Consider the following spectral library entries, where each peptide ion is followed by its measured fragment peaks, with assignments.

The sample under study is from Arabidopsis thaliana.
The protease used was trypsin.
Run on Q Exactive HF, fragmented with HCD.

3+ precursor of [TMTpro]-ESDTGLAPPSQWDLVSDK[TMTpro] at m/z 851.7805
	101.071|6 imm(Q)
	110.072|8
	120.081|7
	136.076|41
	141.102|6 internal AP-CO
	159.091|25 imm(W)
	167.081|5 internal PS-H2O
	169.097|7 internal AP
	183.149|9
	185.092|7 internal PS
	195.113|8 internal PP
	211.144|6
	216.097|8 internal SQ
	230.170|33
	232.177|7
	244.093|6
	260.087|5
	264.134|6 internal PPS-H2O
	282.144|15 internal PPS
	295.139|8 internal PSQ-H2O
	299.171|10
	302.113|10 internal WD
	305.214|24 tag ion
	313.150|11 internal PSQ
	382.208|8
	388.287|13
	388.690|7
	392.192|20
	410.203|34 internal PPSQ
	434.256|22 b1
	451.319|89 y1
	468.278|10
	521.288|6 b2
	525.298|8
	548.373|7
	566.346|27 y2
	568.290|11
	596.278|10 internal PPSQW
	596.331|10
	614.256|10 internal PSQWD
	614.382|27
	636.315|28 b3
	652.391|6
	653.377|95 y3
	710.378|22
	711.308|64 internal PPSQWD
	737.362|12 b4
	752.446|35 y4
	776.373|6 b5-H2O
	788.419|31 y11 2+
	794.383|69 b5
	809.445|6
	824.391|13
	865.529|14 y5
	879.473|27 a6
	906.469|5
	907.467|77 b6
	923.459|7
	924.468|11
	950.509|12 y15-H2O 2+
	978.504|100 b7
	980.548|11 y6
	981.499|8
	1166.635|6 y7
ID confidence: almost certain